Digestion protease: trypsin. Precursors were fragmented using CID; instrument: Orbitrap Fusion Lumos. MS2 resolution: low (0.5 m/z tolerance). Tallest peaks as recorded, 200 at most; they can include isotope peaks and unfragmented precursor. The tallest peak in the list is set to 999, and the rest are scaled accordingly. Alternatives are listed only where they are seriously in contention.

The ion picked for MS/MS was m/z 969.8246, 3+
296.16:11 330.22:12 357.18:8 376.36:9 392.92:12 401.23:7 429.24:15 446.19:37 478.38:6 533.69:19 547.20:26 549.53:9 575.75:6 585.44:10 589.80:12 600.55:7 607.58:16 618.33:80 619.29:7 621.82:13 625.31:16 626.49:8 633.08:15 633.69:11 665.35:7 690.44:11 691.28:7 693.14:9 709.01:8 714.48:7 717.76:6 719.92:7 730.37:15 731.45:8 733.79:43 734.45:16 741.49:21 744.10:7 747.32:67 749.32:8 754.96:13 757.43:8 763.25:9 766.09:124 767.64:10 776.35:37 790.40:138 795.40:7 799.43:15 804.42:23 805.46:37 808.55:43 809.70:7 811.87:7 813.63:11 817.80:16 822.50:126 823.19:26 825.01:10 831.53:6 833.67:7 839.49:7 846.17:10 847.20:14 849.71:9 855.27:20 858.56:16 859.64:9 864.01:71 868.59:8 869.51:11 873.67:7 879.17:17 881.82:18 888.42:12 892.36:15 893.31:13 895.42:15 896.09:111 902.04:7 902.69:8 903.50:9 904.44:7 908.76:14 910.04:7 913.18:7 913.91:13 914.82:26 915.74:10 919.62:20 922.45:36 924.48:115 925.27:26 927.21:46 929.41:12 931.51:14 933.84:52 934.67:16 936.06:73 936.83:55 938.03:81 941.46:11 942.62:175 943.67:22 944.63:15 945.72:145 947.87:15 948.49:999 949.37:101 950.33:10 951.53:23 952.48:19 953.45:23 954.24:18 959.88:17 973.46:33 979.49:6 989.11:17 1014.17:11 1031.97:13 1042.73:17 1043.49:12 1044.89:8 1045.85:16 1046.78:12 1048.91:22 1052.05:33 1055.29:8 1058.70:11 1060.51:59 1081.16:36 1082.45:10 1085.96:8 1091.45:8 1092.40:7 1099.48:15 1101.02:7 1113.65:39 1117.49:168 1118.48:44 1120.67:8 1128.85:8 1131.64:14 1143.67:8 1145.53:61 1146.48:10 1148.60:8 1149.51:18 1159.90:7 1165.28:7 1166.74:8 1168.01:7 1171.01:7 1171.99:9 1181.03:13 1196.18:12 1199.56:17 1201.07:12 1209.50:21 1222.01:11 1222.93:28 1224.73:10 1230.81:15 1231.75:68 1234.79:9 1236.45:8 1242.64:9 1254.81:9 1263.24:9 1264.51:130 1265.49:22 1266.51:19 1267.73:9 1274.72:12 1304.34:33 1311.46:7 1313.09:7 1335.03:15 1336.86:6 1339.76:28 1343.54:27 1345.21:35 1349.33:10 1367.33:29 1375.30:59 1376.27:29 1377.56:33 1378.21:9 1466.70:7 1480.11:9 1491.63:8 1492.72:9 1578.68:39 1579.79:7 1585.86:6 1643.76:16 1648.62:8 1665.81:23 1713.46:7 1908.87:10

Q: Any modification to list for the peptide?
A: Yes (a TMT 6/10/11-plex tag on the N-terminus, oxidation on M2 and a TMT 6/10/11-plex tag on K3).

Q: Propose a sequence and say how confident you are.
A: [+229.1629]-AM[+15.9949]K[+229.1629]PPGGESSNLFGSPEEATPSSR [99%]

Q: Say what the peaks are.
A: 1117.49 (y11), 1264.51 (y12), 822.50 (b12²⁺), 766.09 (b11²⁺), 924.48 (b14²⁺), 896.09 (b13²⁺), 618.33 (y6), 1231.75 (b20²⁺), 747.32 (y7), 1145.53 (b18²⁺), 1060.51 (y10), 1118.48 (y11 isotope), 1113.65 (b7), 1578.68 (y15), 446.19 (y4), 805.46 (b3), 1081.16 (b17²⁺), 973.46 (y9), 1304.34 (y23²⁺), 1052.05 (y21²⁺), 1377.56 (y13), 1367.33 (b23²⁺), 547.20 (y5), 1665.81 (y16), 1265.49 (y12 isotope), 1579.79 (y15 isotope), 619.29 (y6 isotope)

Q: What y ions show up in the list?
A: y4, y5, y6, y7, y9, y10, y11, y12, y13, y15, y16, y21 and y23.